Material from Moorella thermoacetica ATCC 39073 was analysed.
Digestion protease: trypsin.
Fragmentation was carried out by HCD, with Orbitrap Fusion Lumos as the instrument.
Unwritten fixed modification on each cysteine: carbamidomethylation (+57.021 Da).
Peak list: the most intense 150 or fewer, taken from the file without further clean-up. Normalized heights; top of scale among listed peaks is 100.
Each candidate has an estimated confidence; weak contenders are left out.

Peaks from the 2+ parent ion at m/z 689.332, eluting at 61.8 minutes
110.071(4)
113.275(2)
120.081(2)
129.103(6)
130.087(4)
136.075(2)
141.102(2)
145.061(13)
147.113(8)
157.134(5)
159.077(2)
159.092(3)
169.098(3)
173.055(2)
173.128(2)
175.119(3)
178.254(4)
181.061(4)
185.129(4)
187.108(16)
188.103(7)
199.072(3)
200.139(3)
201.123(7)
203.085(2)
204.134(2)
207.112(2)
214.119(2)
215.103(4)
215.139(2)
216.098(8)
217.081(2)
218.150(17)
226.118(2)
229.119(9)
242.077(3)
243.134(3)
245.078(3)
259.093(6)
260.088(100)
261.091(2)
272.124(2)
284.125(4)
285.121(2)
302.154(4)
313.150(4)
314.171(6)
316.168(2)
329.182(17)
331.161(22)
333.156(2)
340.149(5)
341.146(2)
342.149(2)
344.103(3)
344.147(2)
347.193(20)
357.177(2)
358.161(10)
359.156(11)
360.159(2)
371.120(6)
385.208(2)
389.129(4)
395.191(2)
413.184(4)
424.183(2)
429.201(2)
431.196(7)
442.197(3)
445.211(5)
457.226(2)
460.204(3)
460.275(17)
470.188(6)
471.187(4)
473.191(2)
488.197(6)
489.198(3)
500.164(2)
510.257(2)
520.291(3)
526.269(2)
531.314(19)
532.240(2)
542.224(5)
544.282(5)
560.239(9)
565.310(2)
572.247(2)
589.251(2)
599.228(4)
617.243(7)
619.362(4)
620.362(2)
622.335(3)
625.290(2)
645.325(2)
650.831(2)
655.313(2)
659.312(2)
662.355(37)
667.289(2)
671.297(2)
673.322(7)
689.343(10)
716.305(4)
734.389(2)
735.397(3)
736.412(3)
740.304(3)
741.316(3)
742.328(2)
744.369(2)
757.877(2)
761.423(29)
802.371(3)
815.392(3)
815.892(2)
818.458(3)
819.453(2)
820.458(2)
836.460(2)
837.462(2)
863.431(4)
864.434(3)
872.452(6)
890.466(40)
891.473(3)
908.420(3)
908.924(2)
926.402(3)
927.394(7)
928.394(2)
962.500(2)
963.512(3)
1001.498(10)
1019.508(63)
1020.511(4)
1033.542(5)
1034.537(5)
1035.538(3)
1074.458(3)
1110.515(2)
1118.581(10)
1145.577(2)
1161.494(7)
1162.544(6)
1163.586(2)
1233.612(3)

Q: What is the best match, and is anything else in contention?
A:
  SGDVEEVMAIEAK [0.99]

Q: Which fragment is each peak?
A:
129.103,y1-18
130.087,y1-17
145.061,b2
147.113,y1
173.055,int. GD
187.108,int. DV-28
200.139,y2-18
201.123,y2-17
203.085,int. MA
215.103,int. DV
215.139,int. IE-28
218.150,y2
229.119,int. VE
242.077,b3-18
243.134,int. IE
259.093,int. EE
260.088,b3
261.091,b3 iso1
272.124,int. GDV
302.154,int. VMA
314.171,int. AIE
316.168,int. MAI
329.182,y3-18
331.161,a4
340.149,int. VEE-18
341.146,b4-18
342.149,int. EVM-18
344.147,int. DVE
347.193,y3
358.161,int. VEE
359.156,b4
360.159,int. EVM
385.208,int. AIEA
431.196,int. EVMA
445.211,int. MAIE
460.204,a5
460.275,y4
470.188,b5-18
471.187,b5-18 iso1
473.191,int. DVEE
488.197,b5
489.198,int. EEVM
510.257,y9^2+
531.314,y5
599.228,b6-18
617.243,b6
645.325,y6-17
662.355,y6
716.305,b7
761.423,y7
872.452,y8-18
890.466,y8
891.473,y8 iso1
1001.498,y9-18
1019.508,y9
1020.511,y9 iso1
1118.581,y10
1233.612,y11
Probably mixed in: IAATHAGLTVGEDGASHQAVEDVTLMR (4+, m/z 688.10): y1 175.119, b2 185.129, y4 520.291, b6 565.310, y5 619.362, b7 622.335, y6 734.389, b9 836.460, y7 863.431, y8 962.500, y9 1033.542